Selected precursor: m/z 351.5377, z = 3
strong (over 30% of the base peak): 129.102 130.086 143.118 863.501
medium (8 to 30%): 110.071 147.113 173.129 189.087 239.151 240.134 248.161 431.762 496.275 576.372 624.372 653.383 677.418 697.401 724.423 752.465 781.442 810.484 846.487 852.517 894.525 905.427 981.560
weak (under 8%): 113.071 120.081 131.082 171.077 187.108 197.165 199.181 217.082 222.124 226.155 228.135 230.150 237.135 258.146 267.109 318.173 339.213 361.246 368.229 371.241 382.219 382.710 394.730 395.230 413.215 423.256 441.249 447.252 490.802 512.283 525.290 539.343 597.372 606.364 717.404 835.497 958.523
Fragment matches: 147.113 = y1+ +K | 539.343 = y4+ +HVR | 653.383 = y5+ +N | 781.442 = y6+ +Q | 894.525 = y7+ +I | 981.560 = y8+ +S | 129.102 = y1-H2O+ | 130.086 = y1-NH3+ | 382.710 = y6-NH3++ | 131.082 = a2+ | 110.071 = immonium H
Peptide call: ASIQNHVRK
Match confidence: firm
PTMs: none
Chemical formula: C44H77N17O13
Matched intensity: 31%
Bonds covered: 6 of 8
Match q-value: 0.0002
Protein match: EF-hand domain-containing protein 1 (EFHC1, Q5JVL4)
Observed mass: 1051.591 Da
Order not fixed by the main ion series: H6-R8
Probably co-isolated: KIIGKVHEK (3+), giving 413.215 = y3+ | 512.283 = y4+ | 697.401 = y6+ | 810.484 = y7+

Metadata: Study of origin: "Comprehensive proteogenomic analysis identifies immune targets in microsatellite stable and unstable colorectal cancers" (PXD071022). The sample comes from Homo sapiens. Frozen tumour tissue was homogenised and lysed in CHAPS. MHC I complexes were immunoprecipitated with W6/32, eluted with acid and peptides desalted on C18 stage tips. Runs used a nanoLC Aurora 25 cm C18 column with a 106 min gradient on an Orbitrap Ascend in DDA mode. The peptides under study were measured in the absence of a protease digestion step. Analysis was carried out on Orbitrap Ascend.